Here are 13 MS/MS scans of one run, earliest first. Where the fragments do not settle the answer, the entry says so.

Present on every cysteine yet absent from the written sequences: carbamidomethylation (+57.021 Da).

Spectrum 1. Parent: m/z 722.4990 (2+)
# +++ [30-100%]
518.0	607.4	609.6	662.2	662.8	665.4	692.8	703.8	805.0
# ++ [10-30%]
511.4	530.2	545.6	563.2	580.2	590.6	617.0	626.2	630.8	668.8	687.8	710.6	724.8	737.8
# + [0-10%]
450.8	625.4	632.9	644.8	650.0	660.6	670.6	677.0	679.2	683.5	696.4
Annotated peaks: no assignments
Top hit: not identified

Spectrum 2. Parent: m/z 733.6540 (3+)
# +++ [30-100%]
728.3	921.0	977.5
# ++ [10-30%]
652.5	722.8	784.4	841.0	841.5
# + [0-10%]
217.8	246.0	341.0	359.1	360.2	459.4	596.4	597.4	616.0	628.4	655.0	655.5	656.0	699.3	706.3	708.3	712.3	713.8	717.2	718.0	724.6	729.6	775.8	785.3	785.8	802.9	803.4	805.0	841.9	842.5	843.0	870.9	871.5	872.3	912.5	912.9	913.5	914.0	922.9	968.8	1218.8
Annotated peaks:
b2: 246.0
b3: 359.1
y4: 459.4
y5: 596.4
y11^2+: 655.0
y12^2+: 712.3
y14^2+: 784.4
y15^2+: 841.0
b15^2+: 870.9
y16^2+: 921.0
y17^2+: 977.5
Top hit: NMLCLSGDHQQFGDHPQSK - good
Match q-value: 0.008
Residues the ladder does not order: N1-M2, S6-G7, H9-D14, P16-K19

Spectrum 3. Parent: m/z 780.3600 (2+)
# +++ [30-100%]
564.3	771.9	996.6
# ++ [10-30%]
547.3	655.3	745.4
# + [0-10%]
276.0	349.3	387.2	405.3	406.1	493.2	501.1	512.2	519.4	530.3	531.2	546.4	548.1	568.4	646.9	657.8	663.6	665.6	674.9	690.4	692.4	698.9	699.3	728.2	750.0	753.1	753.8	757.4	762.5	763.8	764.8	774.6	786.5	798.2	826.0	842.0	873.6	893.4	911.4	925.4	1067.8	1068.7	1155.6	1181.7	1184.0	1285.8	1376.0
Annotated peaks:
y3-18: 387.2
y3: 405.3
b4: 493.2
b5-18: 546.4
b5-17: 547.3
b5-17 iso1: 548.1
b5: 564.3
y4: 568.4
y11^2+: 655.3
y12^2+: 698.9
y5: 699.3
b7-17: 757.4
b7: 774.6
y6: 786.5
y8: 996.6
b10: 1155.6
y10: 1181.7
Top hit: YSQNAPLSMYEEK - firm
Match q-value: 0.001
Residues the ladder does not order: P6-L7, E11-K13

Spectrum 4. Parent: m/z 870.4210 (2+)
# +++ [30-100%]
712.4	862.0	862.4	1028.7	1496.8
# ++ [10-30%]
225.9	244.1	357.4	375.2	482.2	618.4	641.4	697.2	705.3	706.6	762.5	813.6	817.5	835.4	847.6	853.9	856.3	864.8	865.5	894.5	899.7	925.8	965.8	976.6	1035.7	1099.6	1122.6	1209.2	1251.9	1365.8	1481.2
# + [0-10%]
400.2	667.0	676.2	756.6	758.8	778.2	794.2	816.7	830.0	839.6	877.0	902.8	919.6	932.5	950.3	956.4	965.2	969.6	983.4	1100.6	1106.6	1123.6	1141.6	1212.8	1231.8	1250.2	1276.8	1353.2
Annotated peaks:
y2: 244.1
y3-18: 357.4
y3: 375.2
y5: 618.4
b6: 641.4
y6: 705.3
b7: 712.4
a8 or y7-18: 847.6
y7: 865.5
y8: 1028.7
b9: 1035.7
y9: 1099.6
y9 iso1: 1100.6
b10: 1122.6
b10 iso1: 1123.6
y10: 1212.8
b11: 1251.9
b12: 1365.8
b13: 1496.8
Top hit: IVSDIIAYCSENMPK - firm
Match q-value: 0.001
Residues the ladder does not order: I1-I5, P14-K15

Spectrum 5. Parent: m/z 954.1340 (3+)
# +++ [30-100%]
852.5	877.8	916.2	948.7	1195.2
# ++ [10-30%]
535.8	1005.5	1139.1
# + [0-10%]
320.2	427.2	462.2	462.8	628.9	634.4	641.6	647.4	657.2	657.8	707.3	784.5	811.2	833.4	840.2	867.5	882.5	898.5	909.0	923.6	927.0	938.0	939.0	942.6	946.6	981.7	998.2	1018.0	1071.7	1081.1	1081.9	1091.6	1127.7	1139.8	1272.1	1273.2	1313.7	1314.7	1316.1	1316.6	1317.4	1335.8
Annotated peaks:
y11^2+: 535.8
y13^2+: 628.9
y7: 641.6
y25^3+: 840.2
y9: 852.5
y18^2+: 867.5
y26^3+: 877.8
y27^3+: 916.2
y10: 923.6
y22^2+: 1081.1
b10: 1127.7
y24^2+: 1195.2
y14: 1313.7
y14 iso1: 1314.7
Top hit: DDIKIDQEAVASYVGGEFAPNGGAHSGR - good
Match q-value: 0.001
Residues the ladder does not order: I5-D6, Q7-V10, A11-V14, G16-E17, P20-N21, G22-R28

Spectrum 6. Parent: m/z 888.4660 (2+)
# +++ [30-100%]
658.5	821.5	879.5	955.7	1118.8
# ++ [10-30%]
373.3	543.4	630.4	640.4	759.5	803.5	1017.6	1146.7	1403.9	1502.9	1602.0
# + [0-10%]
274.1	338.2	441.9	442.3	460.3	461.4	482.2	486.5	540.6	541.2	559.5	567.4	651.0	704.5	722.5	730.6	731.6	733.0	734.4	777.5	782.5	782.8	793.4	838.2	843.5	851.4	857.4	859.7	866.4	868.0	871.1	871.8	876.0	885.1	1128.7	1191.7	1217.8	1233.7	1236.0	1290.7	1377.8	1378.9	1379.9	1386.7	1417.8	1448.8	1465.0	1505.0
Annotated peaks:
y3: 373.3
y4-18: 442.3
b5: 486.5
b6: 543.4
a8: 731.6
b8: 759.5
y7: 803.5
precursor-18^2+: 879.5
b10-18: 955.7
y9: 1017.6
y11: 1233.7
y12: 1290.7
y13: 1377.8
y13 iso1: 1378.9
b14-17: 1386.7
b14: 1403.9
b15: 1502.9
b16: 1602.0
Top hit: KAKASGESVDDDISVVR - fair

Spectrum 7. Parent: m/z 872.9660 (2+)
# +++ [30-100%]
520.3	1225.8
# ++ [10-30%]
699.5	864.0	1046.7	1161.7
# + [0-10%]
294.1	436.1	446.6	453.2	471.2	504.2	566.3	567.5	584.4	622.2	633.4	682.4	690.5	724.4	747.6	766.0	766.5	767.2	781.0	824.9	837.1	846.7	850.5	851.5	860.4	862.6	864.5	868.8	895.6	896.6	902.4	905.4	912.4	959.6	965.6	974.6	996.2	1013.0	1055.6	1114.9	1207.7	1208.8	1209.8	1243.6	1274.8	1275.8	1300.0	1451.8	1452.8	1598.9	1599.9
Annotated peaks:
y2: 294.1
b5: 471.2
y4: 520.3
b6-17: 567.5
b6: 584.4
y5: 633.4
b7-17: 682.4
b7: 699.5
y14^2+: 766.0
y7: 850.5
y7 iso1: 851.5
precursor-18^2+: 864.0
b9: 895.6
b9 iso1: 896.6
y9: 1046.7
y10: 1161.7
b12-18: 1207.7
b12-17: 1208.8
b12-17 iso1: 1209.8
b12: 1225.8
y11: 1274.8
y11 iso1: 1275.8
b14: 1451.8
b15: 1598.9
b15 iso1: 1599.9
Top hit: LTNAALDPVCGIPEFK - firm
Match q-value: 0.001
Residues the ladder does not order: L1-T2, N3-A5, P8-V9, C10-G11, P13-E14

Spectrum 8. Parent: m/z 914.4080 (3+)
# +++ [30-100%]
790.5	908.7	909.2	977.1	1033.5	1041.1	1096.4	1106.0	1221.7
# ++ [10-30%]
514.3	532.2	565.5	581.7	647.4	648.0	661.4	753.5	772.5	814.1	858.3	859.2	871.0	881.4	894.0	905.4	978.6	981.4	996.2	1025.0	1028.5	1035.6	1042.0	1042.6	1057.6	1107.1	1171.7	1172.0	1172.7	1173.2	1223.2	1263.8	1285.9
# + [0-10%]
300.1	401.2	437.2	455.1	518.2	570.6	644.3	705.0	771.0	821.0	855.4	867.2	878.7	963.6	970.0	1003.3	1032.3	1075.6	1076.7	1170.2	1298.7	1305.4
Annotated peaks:
b3: 300.1
b4: 401.2
b8^2+: 437.2
b5-18 or y14^3+: 514.3
b5: 532.2
y11^2+: 581.7
y12^2+ or b6: 647.4
y13^2+: 705.0
b14^2+: 790.5
y15^2+: 814.1
b8-18: 855.4
b16-18^2+: 894.0
precursor-18^3+: 908.7
b18^2+: 996.2
y22^2+: 1221.7
y23^2+: 1285.9
Top hit: VAETMDEPELSMDMKPADAFALAMK - fair

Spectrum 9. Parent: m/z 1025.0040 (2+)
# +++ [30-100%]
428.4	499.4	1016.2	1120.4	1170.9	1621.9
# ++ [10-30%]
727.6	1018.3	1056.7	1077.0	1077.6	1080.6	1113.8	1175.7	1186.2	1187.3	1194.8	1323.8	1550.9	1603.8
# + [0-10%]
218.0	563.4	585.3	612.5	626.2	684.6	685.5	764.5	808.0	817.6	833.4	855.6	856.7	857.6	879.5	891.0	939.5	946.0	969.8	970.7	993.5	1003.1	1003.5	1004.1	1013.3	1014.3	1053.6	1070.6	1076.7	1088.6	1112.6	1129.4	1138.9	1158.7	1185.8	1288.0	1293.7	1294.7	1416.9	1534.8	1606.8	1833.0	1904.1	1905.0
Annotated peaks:
y4: 428.4
y5: 499.4
y6: 612.5
y7: 727.6
b7: 764.5
y8: 856.7
b8: 879.5
y9: 969.8
b10: 993.5
precursor-18^2+: 1016.2
y10: 1056.7
b11: 1080.6
y11: 1113.8
y12: 1170.9
b12-18: 1175.7
a13: 1294.7
y14: 1416.9
b15: 1550.9
b16-18: 1603.8
b16: 1621.9
Top hit: AYIDVAMDGGSLEDLAPIAK - firm
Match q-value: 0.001
Residues the ladder does not order: A1-A6, P17-K20

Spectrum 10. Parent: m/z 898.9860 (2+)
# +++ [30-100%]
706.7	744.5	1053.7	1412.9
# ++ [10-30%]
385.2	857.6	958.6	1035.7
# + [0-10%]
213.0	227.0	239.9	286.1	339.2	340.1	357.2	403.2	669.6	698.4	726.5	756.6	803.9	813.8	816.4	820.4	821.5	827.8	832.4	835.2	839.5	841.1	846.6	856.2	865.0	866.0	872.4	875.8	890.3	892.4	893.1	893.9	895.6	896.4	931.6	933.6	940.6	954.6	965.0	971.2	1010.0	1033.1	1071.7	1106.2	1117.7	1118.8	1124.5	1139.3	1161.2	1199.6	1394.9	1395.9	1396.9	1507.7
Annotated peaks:
b3: 286.1
a4: 357.2
b4: 385.2
y3: 403.2
y12^2+: 706.7
y6: 744.5
y13^2+: 756.6
b8: 839.5
y7: 857.6
precursor-18^2+: 890.3
y8: 958.6
b10-18: 1035.7
b10: 1053.7
y9: 1071.7
y12: 1412.9
Top hit: GDLVPDEITIPMILDR - firm
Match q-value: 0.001
Residues the ladder does not order: G1-L3, P5-E7, P11-I13, L14-R16

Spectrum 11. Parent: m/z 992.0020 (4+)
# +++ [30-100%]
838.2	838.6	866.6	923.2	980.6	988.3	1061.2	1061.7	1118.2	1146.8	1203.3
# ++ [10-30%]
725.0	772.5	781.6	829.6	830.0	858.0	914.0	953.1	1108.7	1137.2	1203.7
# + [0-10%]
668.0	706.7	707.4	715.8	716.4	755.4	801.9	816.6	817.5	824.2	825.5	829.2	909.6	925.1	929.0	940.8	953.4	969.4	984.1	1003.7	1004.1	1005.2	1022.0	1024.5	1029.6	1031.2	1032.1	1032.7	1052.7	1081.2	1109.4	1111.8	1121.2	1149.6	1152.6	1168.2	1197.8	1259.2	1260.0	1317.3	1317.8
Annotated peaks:
b7 or b15^2+: 781.6
b16^2+: 838.2
b8: 838.6
b17^2+: 866.6
b18^2+: 923.2
y16^2+: 953.1
b19^2+: 980.6
b20^2+: 1031.2
y18^2+: 1061.2
y19-18^2+: 1108.7
y20-18^2+: 1137.2
b11: 1149.6
Top hit: LGMNHPMGPLTLADLIGLDTCLAIMETLYEGFKDSK - good
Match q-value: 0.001
Residues the ladder does not order: L1-G8, P9-T11, L12-I16, C21-K36

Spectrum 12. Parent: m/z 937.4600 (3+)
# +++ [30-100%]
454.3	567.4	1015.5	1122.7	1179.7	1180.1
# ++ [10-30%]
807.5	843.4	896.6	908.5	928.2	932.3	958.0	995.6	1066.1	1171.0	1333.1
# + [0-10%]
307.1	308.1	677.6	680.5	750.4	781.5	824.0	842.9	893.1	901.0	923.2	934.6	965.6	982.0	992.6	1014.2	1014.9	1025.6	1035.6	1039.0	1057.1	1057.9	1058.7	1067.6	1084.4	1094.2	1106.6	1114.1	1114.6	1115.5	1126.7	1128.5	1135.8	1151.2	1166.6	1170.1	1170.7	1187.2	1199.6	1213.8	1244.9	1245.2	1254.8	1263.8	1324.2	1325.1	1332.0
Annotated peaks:
y3: 454.3
y4: 567.4
y5: 680.5
b12^2+: 750.4
y6: 781.5
b13^2+: 807.5
b14^2+: 842.9
y7: 896.6
b15^2+: 908.5
b16^2+: 958.0
a8: 965.6
y8: 995.6
b17^2+: 1015.5
b18-18^2+: 1057.1
b18^2+: 1066.1
b9-18: 1106.6
b19^2+: 1122.7
y9: 1126.7
Top hit: RPNEYGLYMDLFNAMVDTILFCK - firm
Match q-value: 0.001
Residues the ladder does not order: R1-F12, F21-K23

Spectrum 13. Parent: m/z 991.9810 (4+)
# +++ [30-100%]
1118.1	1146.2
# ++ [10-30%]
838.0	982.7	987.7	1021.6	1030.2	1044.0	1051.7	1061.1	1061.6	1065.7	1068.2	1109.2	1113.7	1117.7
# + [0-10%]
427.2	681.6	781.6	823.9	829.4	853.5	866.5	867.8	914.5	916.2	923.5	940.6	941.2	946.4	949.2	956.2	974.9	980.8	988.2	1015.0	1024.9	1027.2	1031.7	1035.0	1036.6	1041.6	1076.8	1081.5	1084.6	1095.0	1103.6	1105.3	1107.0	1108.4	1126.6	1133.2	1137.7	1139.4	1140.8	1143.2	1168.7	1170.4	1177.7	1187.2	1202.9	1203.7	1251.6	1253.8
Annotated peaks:
b16^2+: 838.0
b18^2+: 923.5
precursor-18^4+: 987.7
y18^2+: 1061.1
y19^2+: 1117.7
y20^2+: 1146.2
Top hit: LGMNHPMGPLTLADLIGLDTCLAIMETLYEGFKDSK - good
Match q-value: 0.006
Residues the ladder does not order: L1-I16, D19-K36

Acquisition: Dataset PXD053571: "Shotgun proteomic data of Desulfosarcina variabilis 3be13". Material from Desulfosarcina variabilis str. Montpellier was analysed. Recorded for this sample: strain: 3be13; material: cell pellet. Cleavage enzyme: trypsin. The instrument in this experiment was Bruker Daltonics amaZon series. Fragment masses are of low resolution, good to about 0.5 m/z.